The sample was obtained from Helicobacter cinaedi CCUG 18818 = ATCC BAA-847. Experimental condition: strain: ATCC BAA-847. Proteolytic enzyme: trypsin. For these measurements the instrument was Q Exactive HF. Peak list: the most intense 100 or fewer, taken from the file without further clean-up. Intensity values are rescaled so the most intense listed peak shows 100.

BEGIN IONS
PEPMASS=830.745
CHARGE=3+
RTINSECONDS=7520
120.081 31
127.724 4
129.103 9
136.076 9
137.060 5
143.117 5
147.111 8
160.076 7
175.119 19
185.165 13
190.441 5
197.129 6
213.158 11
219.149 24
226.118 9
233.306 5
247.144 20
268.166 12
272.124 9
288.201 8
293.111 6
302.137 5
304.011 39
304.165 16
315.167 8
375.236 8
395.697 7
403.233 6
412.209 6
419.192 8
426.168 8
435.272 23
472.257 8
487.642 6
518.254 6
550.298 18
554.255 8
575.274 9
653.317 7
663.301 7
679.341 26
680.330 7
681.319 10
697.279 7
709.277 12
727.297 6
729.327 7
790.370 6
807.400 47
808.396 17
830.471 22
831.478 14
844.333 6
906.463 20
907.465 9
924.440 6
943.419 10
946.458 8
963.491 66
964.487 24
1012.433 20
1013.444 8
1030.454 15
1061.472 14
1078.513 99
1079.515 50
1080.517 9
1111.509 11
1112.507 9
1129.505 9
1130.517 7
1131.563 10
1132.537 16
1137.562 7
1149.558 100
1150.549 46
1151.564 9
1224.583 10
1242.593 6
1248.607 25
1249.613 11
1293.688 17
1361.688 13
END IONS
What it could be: {"VFGVDYFDSVLVAN(deam)GVQEDFIR": "99%"}
Molecular formula: C115H168N26O36; Theoretical neutral mass: 2489.2115 Da; Bond coverage: 19 of 21; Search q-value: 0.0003; Protein: CDP-glycerol:poly(Glycerophosphate) glycerophosphotransferase (HCBAA847_0905, A0AAI8QGX6); Protein's organism: Helicobacter cinaedi; Precursor neutral mass: 2489.213 Da
Marked peaks: 120.08 is Imm-F, 136.08 is Imm-Y, 175.12 is y1, 185.17 is VL-28 internal, 213.16 is VL internal, 219.15 is a2, 247.14 is b2, 272.12 is GVD internal, 288.20 is y2, 302.14 is DSV internal, 304.17 is b3, 375.24 is a4, 395.70 is y6-17^2, 403.23 is b4, 419.19 is FGVD internal, 426.17 is DYF internal, 435.27 is y3, 518.25 is b5, 550.30 is y4, 575.27 is y10^2, 663.30 is b6-18, 679.34 is y5, 681.32 is b6, 790.37 is y6-17, 807.40 is y6, 808.40 is y6 iso1, 906.46 is y7, 907.47 is y7 iso1, 943.42 is b8, 946.46 is y8-17, 963.49 is y8, 964.49 is y8 iso1, 1012.43 is b9-18, 1013.44 is b9-18 iso1, 1030.45 is b9, 1061.47 is y9-17, 1078.51 is y9, 1079.52 is y9 iso1, 1080.52 is y9 iso2, 1111.51 is b10-18, 1112.51 is b10-18 iso1, 1129.51 is b10, 1130.52 is b10 iso1, 1131.56 is y10-18, 1132.54 is y10-17, 1149.56 is y10, 1224.58 is b11-18, 1242.59 is b11, 1248.61 is y11, 1249.61 is y11 iso1, 1361.69 is y12